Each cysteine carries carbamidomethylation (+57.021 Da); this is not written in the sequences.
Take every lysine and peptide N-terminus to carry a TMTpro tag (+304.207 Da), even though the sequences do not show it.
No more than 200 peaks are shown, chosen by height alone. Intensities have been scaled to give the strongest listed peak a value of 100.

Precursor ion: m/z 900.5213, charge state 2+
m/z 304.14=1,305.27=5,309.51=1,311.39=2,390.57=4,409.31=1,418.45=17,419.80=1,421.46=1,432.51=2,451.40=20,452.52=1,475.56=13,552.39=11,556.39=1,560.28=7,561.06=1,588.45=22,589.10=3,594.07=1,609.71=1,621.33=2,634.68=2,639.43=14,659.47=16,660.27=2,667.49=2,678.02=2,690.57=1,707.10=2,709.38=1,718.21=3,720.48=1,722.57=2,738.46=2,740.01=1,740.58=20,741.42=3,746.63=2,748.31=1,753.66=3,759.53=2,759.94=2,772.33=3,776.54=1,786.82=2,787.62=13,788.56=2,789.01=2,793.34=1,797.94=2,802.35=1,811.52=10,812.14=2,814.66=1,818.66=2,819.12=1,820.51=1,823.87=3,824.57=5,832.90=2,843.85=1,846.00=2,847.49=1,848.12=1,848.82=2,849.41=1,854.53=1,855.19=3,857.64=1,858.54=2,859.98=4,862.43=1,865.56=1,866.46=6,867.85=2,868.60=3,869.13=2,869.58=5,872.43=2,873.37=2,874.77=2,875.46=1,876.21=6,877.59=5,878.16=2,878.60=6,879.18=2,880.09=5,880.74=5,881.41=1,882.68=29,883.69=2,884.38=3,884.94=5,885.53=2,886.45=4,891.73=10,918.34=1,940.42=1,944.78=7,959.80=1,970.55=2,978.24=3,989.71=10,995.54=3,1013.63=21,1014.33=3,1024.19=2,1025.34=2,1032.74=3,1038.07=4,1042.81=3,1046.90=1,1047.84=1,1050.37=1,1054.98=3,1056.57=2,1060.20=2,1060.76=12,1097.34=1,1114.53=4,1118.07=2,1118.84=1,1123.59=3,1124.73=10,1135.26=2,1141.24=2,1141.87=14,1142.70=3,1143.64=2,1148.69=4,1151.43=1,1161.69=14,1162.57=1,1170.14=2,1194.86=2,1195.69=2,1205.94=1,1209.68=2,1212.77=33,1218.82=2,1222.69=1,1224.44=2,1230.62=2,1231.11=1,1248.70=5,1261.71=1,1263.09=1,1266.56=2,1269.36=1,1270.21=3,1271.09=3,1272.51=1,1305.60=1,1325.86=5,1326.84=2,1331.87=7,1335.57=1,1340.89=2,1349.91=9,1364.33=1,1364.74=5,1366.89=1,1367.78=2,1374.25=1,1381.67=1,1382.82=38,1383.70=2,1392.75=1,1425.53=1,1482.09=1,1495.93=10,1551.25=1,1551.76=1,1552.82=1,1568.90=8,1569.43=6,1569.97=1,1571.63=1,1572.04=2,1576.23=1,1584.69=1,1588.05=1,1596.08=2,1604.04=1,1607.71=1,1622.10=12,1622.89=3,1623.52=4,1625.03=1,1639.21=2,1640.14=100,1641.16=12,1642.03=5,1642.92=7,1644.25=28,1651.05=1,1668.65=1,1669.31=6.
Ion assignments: y1 = 451.40, y2 = 552.39, y3 = 639.43, y4 = 740.58, y5 = 811.52, y7 = 1013.63, y8 = 1141.87, y9 = 1212.77, y10 = 1325.86, y11 = 1382.82, b1 = 418.45, b2 = 475.56, b3 = 588.45, b4 = 659.47, b5 = 787.62, b7 = 989.71, b8 = 1060.76, b9 = 1161.69, b10 = 1248.70, b11 = 1349.91, y4-H2O = 722.57, y7-H2O = 995.54, y8-H2O = 1123.59, y8-NH3 = 1124.73, y9-H2O = 1194.86, y11-H2O = 1364.74, b8-H2O = 1042.81, b11-H2O = 1331.87, precursor-H2O 2+ = 891.73, y1 iso1 = 452.52, b4 iso1 = 660.27, y4 iso1 = 741.42, b5 iso1 = 788.56, y8 iso1 = 1142.70, b9 iso1 = 1162.57, y9-H2O iso1 = 1195.69, y10 iso1 = 1326.84, y11 iso1 = 1383.70
Possible peptides:
1. LGLAQDSATSTK: firm
Modifications: only the fixed ones; Chemical formula: C65[13C]14H136N16[15N]4O26; Monoisotopic mass: 1799.0286 Da; Precursor error: -0.3 ppm; Backbone bonds with an ion: 10 of 11; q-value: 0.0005; Taxon: Mus musculus; Neutral mass: 1799.028 Da; Peptide ends: one end was not made by the enzyme; Order taken from the database: D6-S7

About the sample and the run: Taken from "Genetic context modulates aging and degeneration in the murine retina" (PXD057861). Organism: Mus musculus. Proteins were digested with trypsin. Instrument: Orbitrap Eclipse, CID. Fragment masses are of low resolution, good to about 0.5 m/z.